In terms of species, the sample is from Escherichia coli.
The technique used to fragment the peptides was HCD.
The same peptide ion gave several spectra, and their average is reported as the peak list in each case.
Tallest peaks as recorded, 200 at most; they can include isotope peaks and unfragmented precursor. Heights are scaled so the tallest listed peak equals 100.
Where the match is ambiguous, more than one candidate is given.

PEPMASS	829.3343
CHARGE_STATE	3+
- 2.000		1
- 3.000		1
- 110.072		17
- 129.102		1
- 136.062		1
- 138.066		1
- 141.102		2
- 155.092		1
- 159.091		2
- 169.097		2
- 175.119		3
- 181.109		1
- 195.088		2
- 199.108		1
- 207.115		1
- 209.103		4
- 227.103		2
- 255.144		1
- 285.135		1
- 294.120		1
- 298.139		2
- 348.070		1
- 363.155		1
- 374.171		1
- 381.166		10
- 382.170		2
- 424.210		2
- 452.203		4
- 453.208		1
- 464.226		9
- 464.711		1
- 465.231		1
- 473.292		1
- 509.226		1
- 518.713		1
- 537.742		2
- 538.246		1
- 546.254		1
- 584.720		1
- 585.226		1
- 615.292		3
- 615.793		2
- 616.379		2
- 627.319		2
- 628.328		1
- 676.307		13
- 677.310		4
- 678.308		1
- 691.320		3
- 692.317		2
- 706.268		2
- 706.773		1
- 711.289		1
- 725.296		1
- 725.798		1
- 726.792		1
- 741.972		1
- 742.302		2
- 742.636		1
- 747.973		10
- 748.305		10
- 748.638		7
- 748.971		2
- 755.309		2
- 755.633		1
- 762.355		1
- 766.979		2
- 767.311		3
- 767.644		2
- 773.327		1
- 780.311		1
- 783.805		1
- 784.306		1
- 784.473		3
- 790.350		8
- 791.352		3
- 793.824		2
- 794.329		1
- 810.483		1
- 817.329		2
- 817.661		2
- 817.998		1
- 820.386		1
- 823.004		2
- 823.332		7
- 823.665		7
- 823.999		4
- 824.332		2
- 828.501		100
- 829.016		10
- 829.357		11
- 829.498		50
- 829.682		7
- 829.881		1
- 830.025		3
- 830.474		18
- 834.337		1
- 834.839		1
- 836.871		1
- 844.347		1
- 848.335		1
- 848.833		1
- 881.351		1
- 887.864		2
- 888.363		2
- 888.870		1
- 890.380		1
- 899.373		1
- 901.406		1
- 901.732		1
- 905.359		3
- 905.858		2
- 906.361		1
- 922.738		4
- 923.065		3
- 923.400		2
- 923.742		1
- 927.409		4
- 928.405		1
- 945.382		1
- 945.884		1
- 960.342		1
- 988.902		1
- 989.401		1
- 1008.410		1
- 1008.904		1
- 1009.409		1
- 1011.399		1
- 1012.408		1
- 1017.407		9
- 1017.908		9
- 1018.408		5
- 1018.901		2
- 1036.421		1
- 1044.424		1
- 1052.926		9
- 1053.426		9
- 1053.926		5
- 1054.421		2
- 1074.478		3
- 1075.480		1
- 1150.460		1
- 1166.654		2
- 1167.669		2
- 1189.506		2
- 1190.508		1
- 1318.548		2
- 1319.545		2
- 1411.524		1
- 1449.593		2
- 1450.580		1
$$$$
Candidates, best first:
#1 WGHAGSDSTHMEDFHN(deam)PDGTMR, probability 0.99
Monoisotopic mass: 2484.9812 Da; Taxon: Escherichia coli; Stretches of unproven order: S6-D7, S8-T9, M11-D13, F14-H15, P17-D18, G19-M21
What each peak is:
  110.072 H immonium
  159.091 W immonium
  175.119 y1
  363.155 b3-H2O
  381.166 b3
  382.170 b3 iso1
  424.210 a4
  452.203 b4
  453.208 b4 iso1
  464.226 y4
  465.231 y4 iso1
  509.226 b5
  518.713 b10^2
  676.307 y6
  677.310 y6 iso1
  678.308 y6 iso2
  706.268 b13^2
  706.773 b13^2 iso1
  711.289 b7
  748.305 y20^3
  748.638 y20^3 iso1
  748.971 y20^3 iso2
  767.311 y21^3
  767.644 y21^3 iso1
  773.327 y7-H2O
  780.311 b8-H2O
  823.332 p-H2O^3
  823.665 p-H2O^3 iso1
  823.999 p-H2O^3 iso2
  824.332 p-H2O^3 iso3
  848.335 b15^2
  848.833 b15^2 iso1
  881.351 b9-H2O
  899.373 b9
  945.382 b17-H2O^2
  945.884 b17-H2O^2 iso1
  1036.421 b10
  1044.424 y19-H2O^2
  1150.460 y21^2
  1411.524 b13